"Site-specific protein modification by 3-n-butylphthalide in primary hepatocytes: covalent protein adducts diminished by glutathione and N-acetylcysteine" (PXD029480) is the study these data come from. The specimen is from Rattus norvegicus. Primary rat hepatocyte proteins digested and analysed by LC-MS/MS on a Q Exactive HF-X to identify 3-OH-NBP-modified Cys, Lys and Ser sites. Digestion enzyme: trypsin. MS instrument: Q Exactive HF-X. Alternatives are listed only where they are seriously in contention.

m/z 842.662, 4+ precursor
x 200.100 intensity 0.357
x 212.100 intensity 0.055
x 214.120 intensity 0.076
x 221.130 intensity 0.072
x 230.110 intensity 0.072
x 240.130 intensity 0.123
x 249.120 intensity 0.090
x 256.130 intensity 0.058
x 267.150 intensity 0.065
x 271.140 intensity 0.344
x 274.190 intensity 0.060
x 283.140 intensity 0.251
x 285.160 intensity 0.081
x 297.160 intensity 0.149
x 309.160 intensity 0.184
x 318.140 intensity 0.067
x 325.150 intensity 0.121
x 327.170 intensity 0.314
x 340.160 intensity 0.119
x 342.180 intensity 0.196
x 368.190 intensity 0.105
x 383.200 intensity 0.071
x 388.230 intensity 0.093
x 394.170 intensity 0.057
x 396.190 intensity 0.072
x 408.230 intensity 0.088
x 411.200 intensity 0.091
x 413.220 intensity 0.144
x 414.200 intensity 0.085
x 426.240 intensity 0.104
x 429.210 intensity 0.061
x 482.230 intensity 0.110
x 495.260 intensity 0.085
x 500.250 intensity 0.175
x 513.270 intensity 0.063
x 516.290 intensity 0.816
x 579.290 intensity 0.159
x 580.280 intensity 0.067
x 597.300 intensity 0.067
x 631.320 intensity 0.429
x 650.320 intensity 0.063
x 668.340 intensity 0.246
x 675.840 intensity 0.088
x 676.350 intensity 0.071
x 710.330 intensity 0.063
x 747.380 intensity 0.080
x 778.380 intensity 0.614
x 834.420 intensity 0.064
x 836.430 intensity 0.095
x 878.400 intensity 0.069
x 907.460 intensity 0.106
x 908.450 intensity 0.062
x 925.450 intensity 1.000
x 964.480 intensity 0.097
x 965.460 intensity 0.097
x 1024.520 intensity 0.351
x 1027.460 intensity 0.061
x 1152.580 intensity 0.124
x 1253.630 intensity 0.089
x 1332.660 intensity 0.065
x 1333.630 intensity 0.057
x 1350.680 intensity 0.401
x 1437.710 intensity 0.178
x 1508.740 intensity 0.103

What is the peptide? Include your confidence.
AQAAASPAPAAGPGQMSFTFASPTQVFFDGANVR
How sure: firm, 99%
Lower-ranked matches: n/a

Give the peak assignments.
- b(2), 200.100
- int. NV, 214.120
- int. ASP, 256.130
- b(3), 271.140
- y(2), 274.190
- int. PGQ, 283.140
- b(4)-17, 325.150
- int. GPGQ, 340.160
- b(4), 342.180
- y(3), 388.230
- b(5)-17, 396.190
- b(5), 413.220
- int. SPTQ, 414.200
- b(6)-18, 482.230
- b(6), 500.250
- y(5), 516.290
- b(7)-18, 579.290
- b(7)-17, 580.280
- b(7), 597.300
- y(6), 631.320
- b(8)-18, 650.320
- b(8), 668.340
- y(12)^2+, 675.840
- b(9)-18, 747.380
- y(7), 778.380
- b(10), 836.430
- b(11), 907.460
- y(8), 925.450
- b(12), 964.480
- y(9), 1024.520
- y(10), 1152.580
- y(11), 1253.630
- y(12)-18, 1332.660
- y(12)-17, 1333.630
- y(12), 1350.680
- y(13), 1437.710
- y(14), 1508.740

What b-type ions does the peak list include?
b2, b3, b4, b5, b6, b7, b8, b10, b11 and b12.

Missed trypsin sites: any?
Zero missed sites.